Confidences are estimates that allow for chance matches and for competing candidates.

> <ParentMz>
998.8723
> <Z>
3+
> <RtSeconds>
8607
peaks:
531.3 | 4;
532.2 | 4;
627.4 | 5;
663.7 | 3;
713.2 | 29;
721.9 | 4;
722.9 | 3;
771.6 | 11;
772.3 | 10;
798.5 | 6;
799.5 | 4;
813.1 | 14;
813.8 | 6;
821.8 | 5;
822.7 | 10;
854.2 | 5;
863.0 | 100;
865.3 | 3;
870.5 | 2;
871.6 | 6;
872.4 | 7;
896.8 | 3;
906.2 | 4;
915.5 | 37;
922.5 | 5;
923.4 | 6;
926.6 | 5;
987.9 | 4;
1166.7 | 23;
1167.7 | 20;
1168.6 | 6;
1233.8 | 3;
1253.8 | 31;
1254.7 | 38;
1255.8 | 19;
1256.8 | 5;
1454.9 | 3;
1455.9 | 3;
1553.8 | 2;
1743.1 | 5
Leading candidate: [TMT6plex]-LSTPAVQDTNSVVTVSPFPSIYTSVR (confidence 0.90)
Monoisotopic mass: 2993.5913 Da; Precursor mass error: +1.3 ppm; Protein's organism: Paratrimastix pyriformis
Ion assignments: 922.5: y8 | 1166.7: y10 | 1253.8: y11 | 627.4: y11++ | 531.3: b3 | 798.5: b6 | 926.6: b7 | 771.6: b13++ | 871.6: b15++ | 813.1: b14-H2O++ | 863.0: b15-H2O++ | 906.2: b16-H2O++ | 799.5: b6 isotope | 1167.7: y10 isotope

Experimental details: Derived from Paratrimastix pyriformis. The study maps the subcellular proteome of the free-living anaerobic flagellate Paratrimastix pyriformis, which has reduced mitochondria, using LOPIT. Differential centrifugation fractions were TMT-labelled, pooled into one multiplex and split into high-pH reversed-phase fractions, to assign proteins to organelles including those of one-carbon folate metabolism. Sample conditions: material: cells; tmt channels: differential centrifugation subcellular fractions (LOPIT). Proteolytic enzyme: trypsin. Measured on Orbitrap Fusion (CID). Expect fragment mass errors of up to 0.5 m/z.